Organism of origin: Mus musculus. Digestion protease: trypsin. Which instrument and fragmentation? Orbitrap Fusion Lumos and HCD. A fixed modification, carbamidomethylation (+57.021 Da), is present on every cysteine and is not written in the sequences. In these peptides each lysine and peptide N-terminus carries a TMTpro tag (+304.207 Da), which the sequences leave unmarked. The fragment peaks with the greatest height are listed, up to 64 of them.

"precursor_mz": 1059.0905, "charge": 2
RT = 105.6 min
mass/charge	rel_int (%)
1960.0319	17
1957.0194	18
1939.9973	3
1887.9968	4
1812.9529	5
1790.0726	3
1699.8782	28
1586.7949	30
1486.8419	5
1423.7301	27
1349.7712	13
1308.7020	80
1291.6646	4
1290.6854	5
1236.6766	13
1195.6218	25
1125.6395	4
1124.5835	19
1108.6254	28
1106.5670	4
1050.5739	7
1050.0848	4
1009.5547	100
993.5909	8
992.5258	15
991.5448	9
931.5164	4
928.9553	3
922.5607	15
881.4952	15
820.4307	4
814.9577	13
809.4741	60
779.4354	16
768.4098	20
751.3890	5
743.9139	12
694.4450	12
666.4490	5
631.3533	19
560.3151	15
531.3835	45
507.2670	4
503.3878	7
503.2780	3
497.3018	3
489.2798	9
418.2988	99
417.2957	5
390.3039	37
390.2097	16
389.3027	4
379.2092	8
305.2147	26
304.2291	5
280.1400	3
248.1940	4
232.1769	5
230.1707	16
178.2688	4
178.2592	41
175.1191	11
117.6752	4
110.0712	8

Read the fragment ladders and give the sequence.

A neutral mass of 2116.166 Da follows from the precursor at m/z 1059.0905 with charge 2+.

Here is the y series, read from the C-terminus and starting from water plus a proton (19.018):
y1 175.1191: +156.1013 = R
y(n) 390.2097: +215.0906 = possibly N + T, or Q + S (order not shown)
y(n) 489.2798: +99.0701 = V
y(n) 560.3151: +71.0353 = A
y(n) 631.3533: +71.0382 = A
y(n) 768.4098: +137.0565 = H
y(n) 881.4952: +113.0854 = L/I
y(n) 1009.5547: +128.0595 = Q
y(n) 1124.5835: +115.0288 = D
y(n) 1195.6218: +71.0383 = A
y(n) 1308.7020: +113.0802 = L/I
y(n) 1423.7301: +115.0281 = D
y(n) 1586.7949: +163.0648 = Y
y(n) 1699.8782: +113.0833 = L/I
Remaining mass between the last y ion and MH+: 417.30 = L/I with the terminal +304.21

Series: b; read from: N-terminus; start: a proton (1.007):
b1 418.2988: +417.2915 = L/I with the terminal +304.21
b2 531.3835: +113.0847 = L/I
b3 694.4450: +163.0615 = Y
b4 809.4741: +115.0291 = D
b5 922.5607: +113.0866 = L/I
b6 993.5909: +71.0302 = A
b7 1108.6254: +115.0345 = D
b8 1236.6766: +128.0512 = Q
b9 1349.7712: +113.0946 = L/I

Partial sequence: LLYDLADQLHAAV<gap 215.0906>R. Read L as L or I.

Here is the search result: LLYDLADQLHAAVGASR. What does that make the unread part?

- GAS: calculated 215.091, observed 215.0906
Its calculated mass is 2116.160 Da, and the precursor gives 2116.166.

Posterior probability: 99%
Peak annotations: 175.1191 is y1+ +R | 390.2097 is y4+ +GAS | 489.2798 is y5+ +V | 560.3151 is y6+ +A | 631.3533 is y7+ +A | 768.4098 is y8+ +H | 881.4952 is y9+ +L | 1009.5547 is y10+ +Q | 1124.5835 is y11+ +D | 1195.6218 is y12+ +A | 1308.7020 is y13+ +L | 1423.7301 is y14+ +D | 1586.7949 is y15+ +Y | 1699.8782 is y16+ +L | 418.2988 is b1+ +L | 531.3835 is b2+ +L | 694.4450 is b3+ +Y | 809.4741 is b4+ +D | 922.5607 is b5+ +L | 993.5909 is b6+ +A | 1108.6254 is b7+ +D | 1236.6766 is b8+ +Q | 1349.7712 is b9+ +L | 743.9139 is b10++ +H | 779.4354 is b11++ +A | 814.9577 is b12++ +A | 751.3890 is y8-NH3+ | 991.5448 is y10-H2O+ | 992.5258 is y10-NH3+ | 1106.5670 is y11-H2O+ | 1290.6854 is y13-H2O+ | 390.3039 is a1+ | 503.3878 is a2+ | 666.4490 is a3+ | 1050.0848 is p-H2O++ | 1050.5739 is p-NH3++ | 280.1400 is HAA internal | 379.2092 is QLH internal | 110.0712 is H immonium | 305.2147 is intact tag